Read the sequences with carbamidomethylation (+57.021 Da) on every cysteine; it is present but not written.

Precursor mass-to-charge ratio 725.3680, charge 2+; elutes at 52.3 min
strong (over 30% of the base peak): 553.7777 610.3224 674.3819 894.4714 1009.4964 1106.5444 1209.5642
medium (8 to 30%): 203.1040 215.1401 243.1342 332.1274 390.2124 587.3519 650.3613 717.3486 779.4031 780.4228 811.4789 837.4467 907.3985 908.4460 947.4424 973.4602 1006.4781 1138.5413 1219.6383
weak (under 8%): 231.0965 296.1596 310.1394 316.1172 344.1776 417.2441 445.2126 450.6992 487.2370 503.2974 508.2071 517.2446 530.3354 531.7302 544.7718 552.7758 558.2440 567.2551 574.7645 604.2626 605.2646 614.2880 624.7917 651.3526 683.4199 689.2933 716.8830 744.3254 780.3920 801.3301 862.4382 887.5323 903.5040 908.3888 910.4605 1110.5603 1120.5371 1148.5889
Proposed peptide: TEIPTEEFISQR
Confidence: almost certain, 99%
Molecular formula: C63H100N16O23; Matched intensity: 48%; Observed mass: 1448.721 Da
Ion assignments: 390.2124 is y3 | 503.2974 is y4 | 650.3613 is y5 | 779.4031 is y6 | 908.4460 is y7 | 1009.4964 is y8 | 1106.5444 is y9 | 553.7777 is y9++ | 1219.6383 is y10 | 610.3224 is y10++ | 231.0965 is b2 | 344.1776 is b3 | 947.4424 is b8 | 544.7718 is y9-H2O++ | 203.1040 is a2 | 604.2626 is PTEEF internal | 717.3486 is PTEEFI internal
Further peaks fit a co-eluting peptide: ELAEDGYSGLEIR (2+, m/z 726.36): 243.1342 is b2 | 417.2441 is y3 | 558.2440 is b5 | 587.3519 is y5 | 674.3819 is y6 | 837.4467 is y7 | 894.4714 is y8 | 1138.5413 is y10

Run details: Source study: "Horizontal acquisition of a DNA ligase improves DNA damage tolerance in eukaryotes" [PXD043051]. The sample under study is from Adineta vaga. Experimental condition: material: whole animal soluble protein extract. Enzyme: trypsin. What were the spectra measured on? timsTOF Pro.